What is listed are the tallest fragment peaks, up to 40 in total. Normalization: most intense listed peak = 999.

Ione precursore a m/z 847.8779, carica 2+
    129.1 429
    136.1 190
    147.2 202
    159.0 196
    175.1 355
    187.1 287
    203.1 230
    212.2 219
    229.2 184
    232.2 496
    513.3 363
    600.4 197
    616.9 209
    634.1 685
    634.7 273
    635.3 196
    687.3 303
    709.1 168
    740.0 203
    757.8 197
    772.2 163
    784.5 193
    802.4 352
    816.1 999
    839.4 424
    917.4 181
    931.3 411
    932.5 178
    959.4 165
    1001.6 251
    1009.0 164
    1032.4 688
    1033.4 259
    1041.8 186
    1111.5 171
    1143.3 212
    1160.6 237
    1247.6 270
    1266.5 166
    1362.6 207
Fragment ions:
mz,ion
175.1,y1
232.2,y2
513.3,y5
600.4,y6
687.3,y7
802.4,y8
931.3,y9
1032.4,y10
1160.6,y11
1247.6,y12
1362.6,y13
784.5,y8-H2O
932.5,y9 iso1
1033.4,y10 iso1
ID: NAFDSQTEDSSPAIGR (confidence 90%)
Precursor error: -7.7 ppm; Bonds covered: 11 of 15; Observed mass: 1693.741 Da

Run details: Digestion was done with trypsin. The spectra come from Orbitrap Fusion, and fragmentation was by HCD. Low-resolution MS/MS; allow 0.5 m/z on fragment masses.